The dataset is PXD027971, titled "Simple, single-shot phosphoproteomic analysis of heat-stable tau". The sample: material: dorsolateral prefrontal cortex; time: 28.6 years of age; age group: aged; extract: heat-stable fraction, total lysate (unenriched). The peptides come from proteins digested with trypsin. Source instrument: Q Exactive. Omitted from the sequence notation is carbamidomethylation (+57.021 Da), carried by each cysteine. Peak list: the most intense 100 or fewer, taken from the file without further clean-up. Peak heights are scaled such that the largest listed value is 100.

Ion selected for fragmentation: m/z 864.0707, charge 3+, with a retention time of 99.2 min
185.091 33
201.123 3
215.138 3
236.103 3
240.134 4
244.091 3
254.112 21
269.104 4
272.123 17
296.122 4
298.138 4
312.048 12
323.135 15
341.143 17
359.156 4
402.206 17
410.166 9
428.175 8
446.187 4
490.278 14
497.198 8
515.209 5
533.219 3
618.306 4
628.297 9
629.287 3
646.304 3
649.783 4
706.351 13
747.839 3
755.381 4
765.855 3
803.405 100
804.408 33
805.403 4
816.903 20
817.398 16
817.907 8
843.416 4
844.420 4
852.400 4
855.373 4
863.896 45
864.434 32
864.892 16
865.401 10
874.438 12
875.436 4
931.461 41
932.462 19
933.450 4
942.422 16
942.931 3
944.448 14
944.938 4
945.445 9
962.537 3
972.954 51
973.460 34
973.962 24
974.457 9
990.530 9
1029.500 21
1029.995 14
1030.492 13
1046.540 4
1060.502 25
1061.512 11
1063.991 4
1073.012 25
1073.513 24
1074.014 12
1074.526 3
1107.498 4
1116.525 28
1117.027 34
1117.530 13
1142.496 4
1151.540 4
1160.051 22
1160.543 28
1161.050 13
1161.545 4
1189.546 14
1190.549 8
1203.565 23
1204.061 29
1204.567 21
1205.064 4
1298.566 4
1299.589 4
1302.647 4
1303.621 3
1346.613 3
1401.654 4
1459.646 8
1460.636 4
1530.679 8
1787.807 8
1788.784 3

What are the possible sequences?
SPSSSSIGGQRDELEEGAPSEAMLR
How sure: 99%

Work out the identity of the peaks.
490.278 y4 | 706.351 y6 +SE | 803.405 y7 +P | 402.206 y7++ | 874.438 y8 +A | 931.461 y9 +G | 1060.502 y10 +E | 1189.546 y11 +E | 1302.647 y12 +L | 944.448 y17++ | 972.954 y18++ +G | 1029.500 y19++ +I | 1073.012 y20++ +S | 1116.525 y21++ +S | 1160.051 y22++ +S | 1203.565 y23++ +S | 185.091 b2 +SP | 272.123 b3 +S | 359.156 b4 +S | 446.187 b5 +S | 533.219 b6 +S | 646.304 b7 +I | 1401.654 b14 | 1530.679 b15 +E | 765.855 b15++ | 1787.807 b18 +EGA | 1063.991 y20-H2O++ | 1151.540 y22-NH3++ | 254.112 b3-H2O | 341.143 b4-H2O | 428.175 b5-H2O | 515.209 b6-H2O | 628.297 b7-H2O | 1142.496 b12-NH3 | 618.306 a7 | 201.123 int SI | 804.408 y7 isotope | 875.436 y8 isotope | 932.462 y9 isotope | 973.460 y18++ isotope | 973.962 y18++ 2nd isotope | 974.457 y18++ 3rd isotope | 1029.995 y19++ isotope | 1030.492 y19++ 2nd isotope | 1061.512 y10 isotope | 1073.513 y20++ isotope | 1074.014 y20++ 2nd isotope | 1117.027 y21++ isotope | 1117.530 y21++ 2nd isotope | 1160.543 y22++ isotope | 1161.050 y22++ 2nd isotope | 1161.545 y22++ 3rd isotope | 1190.549 y11 isotope | 1204.061 y23++ isotope | 1204.567 y23++ 2nd isotope | 1205.064 y23++ 3rd isotope

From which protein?
Neuroendocrine convertase 1 (EGK_16709, G7MVG7, Macaca mulatta), residues 645 to 669 (other genes whose proteins hold it: 1).

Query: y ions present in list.
y4, y6, y7, y8, y9, y10, y11, y12, y17, y18, y19, y20, y21, y22 and y23.